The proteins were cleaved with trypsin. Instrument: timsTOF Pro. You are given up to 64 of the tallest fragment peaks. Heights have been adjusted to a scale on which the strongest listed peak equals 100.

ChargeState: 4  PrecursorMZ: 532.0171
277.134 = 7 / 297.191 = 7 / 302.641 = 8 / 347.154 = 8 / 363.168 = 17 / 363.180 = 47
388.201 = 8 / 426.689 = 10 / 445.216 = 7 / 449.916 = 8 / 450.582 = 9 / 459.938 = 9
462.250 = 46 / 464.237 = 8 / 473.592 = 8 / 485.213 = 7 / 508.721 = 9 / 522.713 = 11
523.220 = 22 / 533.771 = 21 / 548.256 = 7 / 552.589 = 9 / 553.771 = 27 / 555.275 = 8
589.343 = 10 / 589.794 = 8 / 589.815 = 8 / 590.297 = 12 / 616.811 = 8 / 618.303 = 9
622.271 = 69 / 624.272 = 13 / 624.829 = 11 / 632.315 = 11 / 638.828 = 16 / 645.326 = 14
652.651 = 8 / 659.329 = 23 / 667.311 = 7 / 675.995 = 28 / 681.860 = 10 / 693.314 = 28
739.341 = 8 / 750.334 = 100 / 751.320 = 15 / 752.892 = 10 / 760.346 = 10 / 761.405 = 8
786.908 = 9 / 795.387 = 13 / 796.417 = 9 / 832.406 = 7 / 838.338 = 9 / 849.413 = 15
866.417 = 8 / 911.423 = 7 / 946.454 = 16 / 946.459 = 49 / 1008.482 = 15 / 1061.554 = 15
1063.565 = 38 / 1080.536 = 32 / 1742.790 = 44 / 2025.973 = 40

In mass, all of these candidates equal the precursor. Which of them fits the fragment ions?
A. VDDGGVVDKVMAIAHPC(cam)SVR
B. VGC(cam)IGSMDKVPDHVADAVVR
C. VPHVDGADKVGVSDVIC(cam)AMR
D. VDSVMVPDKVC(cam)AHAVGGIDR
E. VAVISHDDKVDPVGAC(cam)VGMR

E

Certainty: near certain
Ion assignments: y3 at 363.180, y4-NH3 at 445.216, y4 at 462.250, internal PVGAC(cam) at 485.213, y15 3+ at 552.589, b16 3+ at 555.275, b6-H2O at 589.343, b11 2+ at 590.297, y5 at 622.271, b12 2+ at 638.828, y19 3+ at 675.995, y6 at 693.314, y7 at 750.334, b16 2+ at 832.406, y8 at 849.413, y9 at 946.459, y16 at 1742.790, y19 at 2025.973